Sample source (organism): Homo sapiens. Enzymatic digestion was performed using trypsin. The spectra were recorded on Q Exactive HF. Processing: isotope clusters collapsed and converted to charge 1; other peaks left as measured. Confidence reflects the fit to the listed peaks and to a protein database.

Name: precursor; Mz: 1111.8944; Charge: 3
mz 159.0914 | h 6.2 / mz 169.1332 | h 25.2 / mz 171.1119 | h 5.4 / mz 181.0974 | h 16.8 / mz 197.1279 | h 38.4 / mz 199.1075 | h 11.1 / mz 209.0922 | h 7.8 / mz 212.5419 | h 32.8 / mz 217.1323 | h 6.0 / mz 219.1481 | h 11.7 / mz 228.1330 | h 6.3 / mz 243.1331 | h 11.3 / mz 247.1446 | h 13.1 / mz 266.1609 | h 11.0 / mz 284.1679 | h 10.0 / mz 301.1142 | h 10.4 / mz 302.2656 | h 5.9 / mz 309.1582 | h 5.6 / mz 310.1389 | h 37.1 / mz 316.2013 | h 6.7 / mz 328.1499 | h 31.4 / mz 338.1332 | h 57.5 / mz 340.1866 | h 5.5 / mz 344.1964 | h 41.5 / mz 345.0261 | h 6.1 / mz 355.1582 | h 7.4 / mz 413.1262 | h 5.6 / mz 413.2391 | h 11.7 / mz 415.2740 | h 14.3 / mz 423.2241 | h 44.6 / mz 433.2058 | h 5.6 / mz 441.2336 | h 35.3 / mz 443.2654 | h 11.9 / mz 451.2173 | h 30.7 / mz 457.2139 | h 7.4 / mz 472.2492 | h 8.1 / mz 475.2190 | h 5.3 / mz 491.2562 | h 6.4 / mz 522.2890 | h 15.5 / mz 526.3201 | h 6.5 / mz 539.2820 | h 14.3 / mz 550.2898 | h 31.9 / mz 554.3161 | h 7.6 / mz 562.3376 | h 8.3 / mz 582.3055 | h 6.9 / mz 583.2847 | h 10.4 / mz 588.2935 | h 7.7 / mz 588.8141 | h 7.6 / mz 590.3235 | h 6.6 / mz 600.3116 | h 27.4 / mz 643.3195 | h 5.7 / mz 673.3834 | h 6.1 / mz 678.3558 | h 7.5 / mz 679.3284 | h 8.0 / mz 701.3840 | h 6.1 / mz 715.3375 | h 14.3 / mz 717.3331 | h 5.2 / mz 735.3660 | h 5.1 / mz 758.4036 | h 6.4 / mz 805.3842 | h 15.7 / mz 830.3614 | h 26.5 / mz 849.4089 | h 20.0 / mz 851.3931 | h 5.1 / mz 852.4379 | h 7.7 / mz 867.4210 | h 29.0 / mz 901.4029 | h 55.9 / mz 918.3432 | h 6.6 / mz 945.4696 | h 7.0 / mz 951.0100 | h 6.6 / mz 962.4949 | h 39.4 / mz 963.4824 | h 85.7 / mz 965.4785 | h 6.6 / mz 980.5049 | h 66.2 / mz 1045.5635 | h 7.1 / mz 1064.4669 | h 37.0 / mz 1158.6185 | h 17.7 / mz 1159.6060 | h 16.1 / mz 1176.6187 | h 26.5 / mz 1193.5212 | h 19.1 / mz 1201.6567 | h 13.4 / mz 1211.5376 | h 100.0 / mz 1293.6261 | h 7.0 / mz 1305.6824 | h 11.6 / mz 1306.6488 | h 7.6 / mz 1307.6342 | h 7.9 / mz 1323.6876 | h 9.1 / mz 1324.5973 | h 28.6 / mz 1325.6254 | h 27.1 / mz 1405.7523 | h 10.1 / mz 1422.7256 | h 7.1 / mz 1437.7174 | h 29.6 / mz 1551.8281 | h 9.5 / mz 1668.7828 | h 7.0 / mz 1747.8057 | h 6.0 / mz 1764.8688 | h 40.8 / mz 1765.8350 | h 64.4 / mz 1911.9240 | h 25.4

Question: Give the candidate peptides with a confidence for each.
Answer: QPELVEGNLPVFVFPTELIFYADDQSTHK
Estimated confidence: 99%

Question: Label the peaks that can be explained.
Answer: 169.1332: int. PV-CO | 171.1119: int. PT-CO | 181.0974: int. PT-H2O | 197.1279: int. PV | 199.1075: int. PT | 209.0922: b2-NH3 | 219.1481: int. VF-CO | 228.1330: int. NL | 243.1331: int. EL | 247.1446: int. VF | 266.1609: y2-H2O | 284.1679: y2 | 301.1142: int. EGN | 310.1389: int. PTE-H2O | 328.1499: int. PTE | 338.1332: b3-NH3 | 340.1866: int. PEL | 344.1964: int. PVF | 355.1582: b3 | 441.2336: int. PTEL | 443.2654: int. PVFV | 451.2173: b4-NH3 | 472.2492: y4 | 475.2190: int. FPTE | 550.2898: b5-NH3 | 554.3161: int. PTELI | 582.3055: y5-H2O | 583.2847: y5-NH3 | 600.3116: y5 | 678.3558: b6-H2O | 679.3284: b6-NH3 | 701.3840: int. PTELIF | 715.3375: y6 | 735.3660: b7-H2O | 830.3614: y7 | 849.4089: b8-H2O | 867.4210: b8 | 901.4029: y8 | 962.4949: b9-H2O | 963.4824: b9-NH3 | 980.5049: b9 | 1064.4669: y9 | 1158.6185: b11-H2O | 1159.6060: b11-NH3 | 1176.6187: b11 | 1193.5212: y10-H2O | 1211.5376: y10 | 1305.6824: b12-H2O | 1306.6488: b12-NH3 | 1323.6876: b12 | 1324.5973: y11 | 1405.7523: b13-NH3 | 1437.7174: y12 | 1551.8281: b14-H2O | 1747.8057: y15-NH3 | 1764.8688: y15 | 1911.9240: y16

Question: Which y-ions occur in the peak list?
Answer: y2, y4, y5, y6, y7, y8, y9, y10, y11, y12, y15 and y16.

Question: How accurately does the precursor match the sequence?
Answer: A theoretical m/z of 1111.8941 puts the error at +0.3 ppm.